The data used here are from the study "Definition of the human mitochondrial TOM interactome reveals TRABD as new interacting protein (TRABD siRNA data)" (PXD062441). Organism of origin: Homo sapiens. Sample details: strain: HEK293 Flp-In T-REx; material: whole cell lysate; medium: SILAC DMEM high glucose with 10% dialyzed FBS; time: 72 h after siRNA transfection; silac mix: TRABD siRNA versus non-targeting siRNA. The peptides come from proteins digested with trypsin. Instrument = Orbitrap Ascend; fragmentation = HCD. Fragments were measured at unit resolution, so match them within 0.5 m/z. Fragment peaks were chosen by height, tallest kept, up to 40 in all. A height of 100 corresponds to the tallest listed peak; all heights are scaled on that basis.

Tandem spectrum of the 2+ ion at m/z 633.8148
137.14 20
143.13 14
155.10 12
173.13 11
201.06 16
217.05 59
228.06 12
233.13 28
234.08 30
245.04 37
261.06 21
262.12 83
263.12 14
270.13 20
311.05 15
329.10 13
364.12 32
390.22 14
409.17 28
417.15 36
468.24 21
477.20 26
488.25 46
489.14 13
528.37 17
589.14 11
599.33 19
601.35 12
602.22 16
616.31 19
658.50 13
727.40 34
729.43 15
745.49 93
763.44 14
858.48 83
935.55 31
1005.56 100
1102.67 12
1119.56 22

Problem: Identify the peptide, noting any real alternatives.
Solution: FNFLEQAFDK[Label:13C(6)15N(2)] (99%)

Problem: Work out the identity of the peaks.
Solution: 1005.56: y8; 745.49: y6; 262.12: b2; 858.48: y7; 488.25: y4; 245.04: b2-NH3; 417.15: y3; 234.08: a2; 409.17: b3; 1119.56: y9; 270.13: y2; 137.14: y1-H2O; 616.31: y5; 599.33: y5-NH3; 489.14: y4 13C; 155.10: y1

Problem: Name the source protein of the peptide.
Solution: BTB/POZ domain-containing protein KCTD12 (KCTD12, Q96CX2), residues 274 to 283.

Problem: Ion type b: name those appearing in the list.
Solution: b2 and b3.